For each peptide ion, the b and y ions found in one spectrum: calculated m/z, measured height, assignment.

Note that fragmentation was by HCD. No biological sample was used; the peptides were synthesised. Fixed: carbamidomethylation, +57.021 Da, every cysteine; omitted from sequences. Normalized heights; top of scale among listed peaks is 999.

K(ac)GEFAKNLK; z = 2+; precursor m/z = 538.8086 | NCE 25
147.113 699 y1
228.134 649 b2
260.197 280 y2
357.177 869 b3
374.240 390 y3
409.214 80 b7++
425.245 90 y7++
453.756 170 y8++
465.756 180 b8++
502.335 280 y4
504.245 200 b4
573.372 539 y5
575.282 230 b5
703.377 210 b6
720.440 909 y6
817.420 350 b7
849.483 579 y7
906.504 869 y8
930.504 999 b8

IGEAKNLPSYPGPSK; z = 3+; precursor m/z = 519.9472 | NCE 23
147.113 20 y1
171.113 110 b2
243.140 240 y5++
300.155 30 b3
324.671 40 y6++
331.198 30 y3
363.711 70 b7++
371.193 20 b4
388.219 40 y4
412.237 30 b8++
416.714 440 y8++
455.753 60 b9++
473.256 20 y9++
485.272 629 y5
499.287 20 b5
537.285 60 b10++
594.325 30 y11++
613.330 130 b6
614.322 30 b12++
629.843 130 y12++
648.335 80 y6
694.364 250 y13++
722.875 999 y14++
726.414 230 b7
735.367 180 y7
832.420 310 y8
910.499 90 b9
1059.547 20 y10
1073.563 80 b10

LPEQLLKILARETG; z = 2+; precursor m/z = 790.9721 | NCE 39
177.087 31 y2
211.144 281 b2
340.187 146 b3
462.231 125 y4
468.245 645 b4
533.268 260 y5
557.353 31 y10++
581.329 208 b5
621.382 73 y11++
646.352 510 y6
685.904 52 y12++
694.413 52 b6
734.430 312 y13++
759.436 739 y7
822.508 52 b7
887.531 999 y8
1000.615 895 y9
1113.699 531 y10
1241.758 239 y11
1370.800 291 y12
1467.853 73 y13

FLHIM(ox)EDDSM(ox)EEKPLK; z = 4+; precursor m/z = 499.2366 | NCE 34
147.113 629 y1
199.613 10 b3++
243.176 20 y4++
256.155 30 b4++
260.197 170 y2
261.160 70 b2
307.697 30 y5++
329.673 110 b5++
357.250 999 y3
372.219 20 y6++
394.194 50 b6++
398.219 799 b3
445.736 130 y7++
451.707 50 b7++
485.345 290 y4
489.252 230 y8++
509.221 50 b8++
511.303 220 b4
546.766 170 y9++
552.737 40 b9++
578.596 120 y14+++
604.279 120 y10++
614.387 190 y5
616.290 80 y15+++
658.338 130 b5
668.800 50 y11++
742.318 50 y12++
743.430 270 y6
787.381 40 b6
798.860 50 y13++
890.465 40 y7
902.408 30 b7
977.497 30 y8
1017.435 30 b8
1092.524 10 y9
1104.467 20 b9
1207.551 20 y10
1336.594 20 y11

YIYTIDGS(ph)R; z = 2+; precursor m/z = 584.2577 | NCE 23
175.119 30 y1
277.155 559 b2
399.139 30 y3
440.218 100 b3
446.184 160 y7++
514.166 160 y4
541.266 100 b4
627.250 140 y5
728.297 240 y6
891.361 999 y7
1004.445 30 y8

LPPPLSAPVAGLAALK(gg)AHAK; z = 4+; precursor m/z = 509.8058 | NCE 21
211.144 40 b2
308.197 10 b3
388.900 30 y11+++
405.250 80 b4
426.246 20 y4
426.756 20 y7++
454.273 999 y13+++
462.275 40 y8++
477.953 50 y14+++
518.334 50 b5
518.817 20 y9++
547.327 210 y10++
577.009 10 y17+++
582.846 370 y11++
605.366 90 b6
609.360 180 y18+++
632.380 150 y12++
641.711 30 y19+++
668.384 30 y5
676.403 350 b7
680.907 759 y13++
716.425 40 y14++
759.941 70 y15++
781.468 20 y6
852.505 20 y7
872.524 50 b9
923.542 10 y8

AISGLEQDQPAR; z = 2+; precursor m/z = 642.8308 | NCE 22
175.119 70 y1
185.128 310 b2
246.156 20 y2
272.160 130 b3
329.182 170 b4
343.209 539 y3
422.201 20 y7++
442.266 160 b5
471.267 140 y4
478.743 40 y8++
507.254 50 y9++
550.770 999 y10++
571.309 90 b6
586.294 160 y5
607.312 60 y11++
699.367 40 b7
714.353 200 y6
814.394 40 b8
843.396 280 y7
942.453 100 b9
956.480 40 y8
1013.501 100 y9
1100.533 290 y10
1110.543 20 b11